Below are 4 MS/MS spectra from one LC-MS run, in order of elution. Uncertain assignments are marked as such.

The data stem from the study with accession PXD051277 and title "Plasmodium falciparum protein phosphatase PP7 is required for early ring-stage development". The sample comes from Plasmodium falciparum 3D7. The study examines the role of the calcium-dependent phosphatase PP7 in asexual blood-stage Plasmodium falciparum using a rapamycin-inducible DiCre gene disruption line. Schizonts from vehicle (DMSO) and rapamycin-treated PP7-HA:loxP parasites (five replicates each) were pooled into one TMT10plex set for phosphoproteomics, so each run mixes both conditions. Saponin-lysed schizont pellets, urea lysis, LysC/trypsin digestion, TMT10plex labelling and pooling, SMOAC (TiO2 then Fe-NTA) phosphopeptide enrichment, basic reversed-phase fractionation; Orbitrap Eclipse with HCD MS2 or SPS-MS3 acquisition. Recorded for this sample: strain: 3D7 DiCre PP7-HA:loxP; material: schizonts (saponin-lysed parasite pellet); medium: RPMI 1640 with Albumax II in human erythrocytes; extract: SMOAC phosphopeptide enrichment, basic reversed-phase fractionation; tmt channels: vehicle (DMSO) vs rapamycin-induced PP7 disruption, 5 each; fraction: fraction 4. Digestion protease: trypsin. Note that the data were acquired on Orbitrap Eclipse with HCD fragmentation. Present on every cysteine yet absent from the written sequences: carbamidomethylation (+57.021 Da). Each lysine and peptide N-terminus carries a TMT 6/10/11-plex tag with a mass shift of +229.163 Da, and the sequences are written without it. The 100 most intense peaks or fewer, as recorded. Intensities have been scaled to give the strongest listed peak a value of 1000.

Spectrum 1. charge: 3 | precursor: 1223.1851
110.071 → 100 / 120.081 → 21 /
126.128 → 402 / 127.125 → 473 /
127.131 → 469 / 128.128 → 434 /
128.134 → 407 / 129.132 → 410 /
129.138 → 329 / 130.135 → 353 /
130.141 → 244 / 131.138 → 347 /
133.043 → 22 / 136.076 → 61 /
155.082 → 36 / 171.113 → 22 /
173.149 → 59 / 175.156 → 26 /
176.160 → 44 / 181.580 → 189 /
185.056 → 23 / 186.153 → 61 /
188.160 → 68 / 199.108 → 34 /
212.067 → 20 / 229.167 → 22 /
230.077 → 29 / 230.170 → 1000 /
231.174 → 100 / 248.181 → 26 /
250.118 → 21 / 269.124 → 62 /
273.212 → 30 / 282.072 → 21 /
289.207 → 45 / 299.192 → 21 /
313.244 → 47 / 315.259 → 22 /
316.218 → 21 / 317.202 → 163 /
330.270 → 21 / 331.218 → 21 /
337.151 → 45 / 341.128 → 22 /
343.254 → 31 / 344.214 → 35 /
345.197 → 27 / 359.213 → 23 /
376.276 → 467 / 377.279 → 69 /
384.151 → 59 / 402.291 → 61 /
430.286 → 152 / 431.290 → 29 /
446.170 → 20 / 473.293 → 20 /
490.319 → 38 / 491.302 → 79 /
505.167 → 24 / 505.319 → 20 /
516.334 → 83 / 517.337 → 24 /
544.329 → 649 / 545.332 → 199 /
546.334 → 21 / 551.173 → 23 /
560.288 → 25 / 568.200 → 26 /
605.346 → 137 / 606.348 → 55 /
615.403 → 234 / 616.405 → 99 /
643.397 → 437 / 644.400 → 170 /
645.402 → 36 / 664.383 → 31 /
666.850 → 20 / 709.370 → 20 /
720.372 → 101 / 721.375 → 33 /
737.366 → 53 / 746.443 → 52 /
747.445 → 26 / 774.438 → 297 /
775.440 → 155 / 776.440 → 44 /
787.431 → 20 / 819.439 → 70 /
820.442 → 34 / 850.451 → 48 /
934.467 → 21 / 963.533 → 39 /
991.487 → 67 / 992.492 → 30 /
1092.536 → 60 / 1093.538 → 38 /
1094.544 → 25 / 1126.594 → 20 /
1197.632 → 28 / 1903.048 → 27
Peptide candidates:
#1 SLNVMPT(+79.97)CSMPGNDSDSNDNETGDVDNDK at M+1 | 0.30
#2 SLNVMPTCS(+79.97)MPGNDSDSNDNETGDVDNDK at M+1 | 0.20
#3 SLNVMPTCSMPGNDS(+79.97)DSNDNETGDVDNDK at M+1 | 0.20
#4 SLNVMPTCSMPGNDSDS(+79.97)NDNETGDVDNDK at M+1 | 0.15
The peaks do not settle the modification site.
Source protein: Translocon component PTEX150 (PF3D7_1436300, Q8ILA1)
Labelled peaks, taking the likeliest candidate: 230.170 [intact tag] | 544.329 [b3+] | 127.125 [reporter] | 127.131 [reporter] | 376.276 [y1+] | 643.397 [b4+] | 128.128 [reporter] | 129.132 [reporter] | 128.134 [reporter] | 126.128 [reporter] | 130.135 [reporter] | 131.138 [reporter] | 129.138 [reporter] | 774.438 [b5+] | 130.141 [reporter] | 615.403 [a4+] | 545.332 [b3+ 13C] | 644.400 [b4+ 13C] | 317.202 [b1+] | 775.440 [b5+ 13C] | 430.286 [b2+] | 605.346 [y3+] | 720.372 [y4+] | 231.174 [intact tag 13C] | 616.405 [a4+ 13C] | 516.334 [a3+] | 491.302 [y2+] | 819.439 [y5+] | 377.279 [y1+ 13C] | 991.487 [y7+] | 269.124 [internal PGN] | 402.291 [a2+] | 1092.536 [y8+] | 384.151 [internal PGND] | 606.348 [y3+ 13C] | 746.443 [a5+] | 289.207 [a1+] | 776.440 [b5+ 13C2] | 1093.538 [y8+ 13C] | 645.402 [b4+ 13C2] | 155.082 [internal PG] | 820.442 [y5+ 13C] | 721.375 [y4+ 13C] | 992.492 [y7+ 13C] | 431.290 [b2+ 13C] | 230.077 [internal ND] | 747.445 [a5+ 13C] | 1094.544 [y8+ 13C2] | 517.337 [a3+ 13C] | 133.043 [immonium C(cam)] | 546.334 [b3+ 13C2] | 934.467 [y6+] | 473.293 [y2-H2O+]

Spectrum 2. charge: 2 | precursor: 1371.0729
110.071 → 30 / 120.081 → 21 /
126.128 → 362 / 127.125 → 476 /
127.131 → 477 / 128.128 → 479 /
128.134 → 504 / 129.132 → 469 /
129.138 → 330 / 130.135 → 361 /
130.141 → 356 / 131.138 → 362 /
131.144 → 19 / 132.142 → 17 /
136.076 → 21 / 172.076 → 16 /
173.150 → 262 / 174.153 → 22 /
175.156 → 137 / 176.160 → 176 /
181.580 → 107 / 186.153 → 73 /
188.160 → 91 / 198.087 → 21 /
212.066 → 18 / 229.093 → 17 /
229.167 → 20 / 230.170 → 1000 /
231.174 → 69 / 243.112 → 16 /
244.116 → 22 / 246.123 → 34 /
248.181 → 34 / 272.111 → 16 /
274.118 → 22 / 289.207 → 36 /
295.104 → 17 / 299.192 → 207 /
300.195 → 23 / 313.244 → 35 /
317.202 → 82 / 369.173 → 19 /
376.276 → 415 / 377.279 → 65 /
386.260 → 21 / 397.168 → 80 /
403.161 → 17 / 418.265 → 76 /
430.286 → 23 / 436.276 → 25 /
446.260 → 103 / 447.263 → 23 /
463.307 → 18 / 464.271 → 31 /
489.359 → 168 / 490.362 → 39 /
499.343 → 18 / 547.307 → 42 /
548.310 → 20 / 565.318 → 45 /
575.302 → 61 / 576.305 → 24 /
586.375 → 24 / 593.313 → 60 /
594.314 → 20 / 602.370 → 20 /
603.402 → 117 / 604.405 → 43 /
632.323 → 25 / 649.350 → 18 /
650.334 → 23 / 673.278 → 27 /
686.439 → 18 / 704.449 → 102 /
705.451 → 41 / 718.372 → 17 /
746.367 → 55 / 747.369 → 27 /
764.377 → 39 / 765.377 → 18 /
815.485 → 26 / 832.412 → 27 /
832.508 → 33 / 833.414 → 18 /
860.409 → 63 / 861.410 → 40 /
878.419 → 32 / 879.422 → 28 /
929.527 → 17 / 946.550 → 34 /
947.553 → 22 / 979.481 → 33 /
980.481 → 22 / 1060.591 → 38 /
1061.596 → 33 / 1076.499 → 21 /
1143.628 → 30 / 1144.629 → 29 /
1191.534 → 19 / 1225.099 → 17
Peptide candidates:
#1 S(+79.97)FEGNNFS(+79.97)NNT(+79.97)NNQTNLK | 0.85
Modifications: phosphorylation on S1, phosphorylation on S8 and phosphorylation on T11
Share of listed intensity explained: 75%
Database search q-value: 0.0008
Source protein: Clu domain-containing protein (PF3D7_1313600, Q8IEH7)
Labelled peaks: 230.170 [intact tag] | 128.134 [reporter] | 128.128 [reporter] | 127.131 [reporter] | 127.125 [reporter] | 129.132 [reporter] | 376.276 [y1+] | 126.128 [reporter] | 131.138 [reporter] | 130.135 [reporter] | 130.141 [reporter] | 129.138 [reporter] | 489.359 [y2+] | 603.402 [y3+] | 446.260 [b2-H3PO4+] | 704.449 [y4+] | 397.168 [b1+] | 231.174 [intact tag 13C] | 377.279 [y1+ 13C] | 860.409 [b6-H3PO4+] | 575.302 [b3-H3PO4+] | 746.367 [b5-H3PO4+] | 604.405 [y3+ 13C] | 705.451 [y4+ 13C] | 861.410 [b6-H3PO4+ 13C] | 490.362 [y2+ 13C] | 1060.591 [y7+] | 946.550 [y6+] | 832.508 [y5+] | 1061.596 [y7+ 13C] | 1143.628 [y8-H3PO4+] | 1144.629 [y8-H3PO4+ 13C] | 673.278 [b3+] | 747.369 [b5-H3PO4+ 13C] | 815.485 [y5-NH3+] | 632.323 [b4-H3PO4+] | 586.375 [y3-NH3+] | 576.305 [b3-H3PO4+ 13C] | 447.263 [b2-H3PO4+ 13C] | 947.553 [y6+ 13C] | 120.081 [immonium F] | 369.173 [a1+] | 131.144 [reporter] | 686.439 [y4-H2O+] | 132.142 [reporter 13C] | 929.527 [y6-NH3+]

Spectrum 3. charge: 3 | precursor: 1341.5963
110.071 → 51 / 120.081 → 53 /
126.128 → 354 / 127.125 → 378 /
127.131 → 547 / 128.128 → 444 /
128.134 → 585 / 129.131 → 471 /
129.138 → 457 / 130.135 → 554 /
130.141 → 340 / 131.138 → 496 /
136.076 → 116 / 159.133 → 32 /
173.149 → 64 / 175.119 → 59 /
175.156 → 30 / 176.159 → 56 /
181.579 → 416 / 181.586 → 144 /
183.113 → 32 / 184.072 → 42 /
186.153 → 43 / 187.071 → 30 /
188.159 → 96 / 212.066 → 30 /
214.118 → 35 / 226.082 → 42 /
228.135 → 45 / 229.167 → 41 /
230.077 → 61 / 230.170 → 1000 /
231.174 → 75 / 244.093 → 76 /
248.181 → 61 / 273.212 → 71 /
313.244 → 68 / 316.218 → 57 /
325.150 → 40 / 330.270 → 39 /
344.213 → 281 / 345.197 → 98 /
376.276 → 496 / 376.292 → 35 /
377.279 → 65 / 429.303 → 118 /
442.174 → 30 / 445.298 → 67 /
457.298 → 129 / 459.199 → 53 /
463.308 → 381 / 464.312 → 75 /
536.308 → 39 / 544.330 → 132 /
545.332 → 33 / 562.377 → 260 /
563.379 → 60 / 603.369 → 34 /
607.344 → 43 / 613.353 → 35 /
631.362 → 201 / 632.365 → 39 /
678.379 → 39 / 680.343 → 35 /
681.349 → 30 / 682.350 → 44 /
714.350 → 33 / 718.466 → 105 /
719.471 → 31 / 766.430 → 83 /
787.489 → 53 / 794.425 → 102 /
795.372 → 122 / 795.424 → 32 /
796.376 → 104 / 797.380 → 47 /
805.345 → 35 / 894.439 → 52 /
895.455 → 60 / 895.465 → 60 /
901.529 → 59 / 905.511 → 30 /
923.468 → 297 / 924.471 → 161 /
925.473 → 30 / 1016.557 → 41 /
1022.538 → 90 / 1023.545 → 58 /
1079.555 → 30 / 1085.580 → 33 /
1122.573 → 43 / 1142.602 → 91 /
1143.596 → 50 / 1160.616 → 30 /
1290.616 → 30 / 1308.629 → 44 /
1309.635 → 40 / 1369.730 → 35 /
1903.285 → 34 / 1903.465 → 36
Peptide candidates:
#1 NISSYEVGNDYS(+79.97)NNDNENVVNLGSDNS(+79.97)GVVSK at M+1 | 0.50
#2 NISSYEVGNDY(+79.97)SNNDNENVVNLGSDNS(+79.97)GVVSK at M+1 | 0.40
#3 NISSYEVGNDYSNNDNENVVNLGS(+79.97)DNS(+79.97)GVVSK at M+1 | 0.10
The peaks do not settle the modification site.
Source protein: Uncharacterized protein (PF3D7_0616900, C6KT10)
Labelled peaks, taking the likeliest candidate: 230.170 [intact tag] | 128.134 [reporter] | 130.135 [reporter] | 127.131 [reporter] | 131.138 [reporter] | 376.276 [y1+] | 129.131 [reporter] | 129.138 [reporter] | 128.128 [reporter] | 463.308 [y2+] | 127.125 [reporter] | 126.128 [reporter] | 130.141 [reporter] | 923.468 [b6+] | 344.213 [b1+] | 562.377 [y3+] | 631.362 [b4+] | 924.471 [b6+ 13C] | 544.330 [b3+] | 457.298 [b2+] | 429.303 [a2+] | 136.076 [immonium Y] | 718.466 [y5+] | 794.425 [b5+] | 1022.538 [b7+] | 766.430 [a5+] | 244.093 [internal NE] | 231.174 [intact tag 13C] | 464.312 [y2+ 13C] | 445.298 [y2-H2O+] | 377.279 [y1+ 13C] | 230.077 [internal ND] | 563.379 [y3+ 13C] | 901.529 [y7-H3PO4+] | 1023.545 [b7+ 13C] | 316.218 [a1+] | 787.489 [y6-H3PO4+] | 228.135 [internal NL] | 1308.629 [b10+] | 226.082 [internal NE-H2O] | 1016.557 [y8-H3PO4+] | 1309.635 [b10+ 13C] | 632.365 [b4+ 13C] | 214.118 [internal NV] | 613.353 [b4-H2O+] | 603.369 [a4+] | 545.332 [b3+ 13C] | 795.424 [b5+ 13C] | 719.471 [y5+ 13C] | 1160.616 [y10-H3PO4+] | 1290.616 [b10-H2O+] | 1079.555 [b8+] | 925.473 [b6+ 13C2]

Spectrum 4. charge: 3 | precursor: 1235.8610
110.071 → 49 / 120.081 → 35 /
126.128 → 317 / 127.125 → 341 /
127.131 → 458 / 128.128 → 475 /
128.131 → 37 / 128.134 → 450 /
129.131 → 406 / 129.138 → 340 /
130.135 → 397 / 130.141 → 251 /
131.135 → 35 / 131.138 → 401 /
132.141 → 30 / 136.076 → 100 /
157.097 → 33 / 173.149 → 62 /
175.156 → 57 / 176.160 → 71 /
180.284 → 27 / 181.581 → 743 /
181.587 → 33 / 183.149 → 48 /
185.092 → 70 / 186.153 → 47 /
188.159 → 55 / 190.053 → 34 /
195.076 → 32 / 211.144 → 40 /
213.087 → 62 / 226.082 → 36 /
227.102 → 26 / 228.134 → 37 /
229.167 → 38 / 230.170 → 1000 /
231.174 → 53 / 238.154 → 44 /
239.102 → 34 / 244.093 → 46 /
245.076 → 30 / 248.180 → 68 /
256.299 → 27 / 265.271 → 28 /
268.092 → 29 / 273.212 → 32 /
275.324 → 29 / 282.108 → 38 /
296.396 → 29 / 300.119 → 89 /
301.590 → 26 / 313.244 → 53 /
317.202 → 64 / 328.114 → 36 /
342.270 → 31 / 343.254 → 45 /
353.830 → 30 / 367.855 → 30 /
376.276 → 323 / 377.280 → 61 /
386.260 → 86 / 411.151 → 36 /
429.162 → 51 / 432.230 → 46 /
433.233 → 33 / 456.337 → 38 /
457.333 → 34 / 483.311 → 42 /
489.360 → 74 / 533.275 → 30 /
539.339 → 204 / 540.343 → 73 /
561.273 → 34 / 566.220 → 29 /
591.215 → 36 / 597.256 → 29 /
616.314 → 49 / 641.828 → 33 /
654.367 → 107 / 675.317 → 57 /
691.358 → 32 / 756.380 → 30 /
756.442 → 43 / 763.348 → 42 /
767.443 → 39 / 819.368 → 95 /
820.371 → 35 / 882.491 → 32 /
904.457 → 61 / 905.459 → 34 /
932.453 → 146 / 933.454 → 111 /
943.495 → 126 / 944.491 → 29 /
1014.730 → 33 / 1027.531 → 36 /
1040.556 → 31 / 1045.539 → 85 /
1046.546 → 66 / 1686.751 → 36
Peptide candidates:
#1 SDENSGLLGT(+79.97)DS(+79.97)NSTIMNNEY(+79.97)LNLDYK | 0.10
#2 SDENSGLLGT(+79.97)DSNS(+79.97)TIMNNEY(+79.97)LNLDYK | 0.10
#3 SDENSGLLGT(+79.97)DS(+79.97)NS(+79.97)TIMNNEYLNLDYK | 0.10
#4 SDENSGLLGTDS(+79.97)NS(+79.97)TIMNNEY(+79.97)LNLDYK | 0.10
The peaks do not settle the modification site.
Labelled peaks, taking the likeliest candidate: 230.170 [intact tag] | 128.128 [reporter] | 127.131 [reporter] | 128.134 [reporter] | 129.131 [reporter] | 131.138 [reporter] | 130.135 [reporter] | 127.125 [reporter] | 129.138 [reporter] | 376.276 [y1+] | 126.128 [reporter] | 130.141 [reporter] | 539.339 [y2+] | 932.453 [b7+] | 933.454 [b7+ 13C] | 654.367 [y3+] | 136.076 [immonium Y] | 819.368 [b6+] | 1045.539 [b8+] | 540.343 [y2+ 13C] | 1046.546 [b8+ 13C] | 317.202 [b1+] | 904.457 [a7+] | 377.280 [y1+ 13C] | 675.317 [b4+] | 231.174 [intact tag 13C] | 432.230 [b2+] | 767.443 [y4+] | 128.131 [reporter] | 1027.531 [b8-H2O+] | 820.371 [b6+ 13C] | 131.135 [reporter] | 561.273 [b3+] | 905.459 [a7+ 13C] | 533.275 [a3+] | 132.141 [reporter 13C]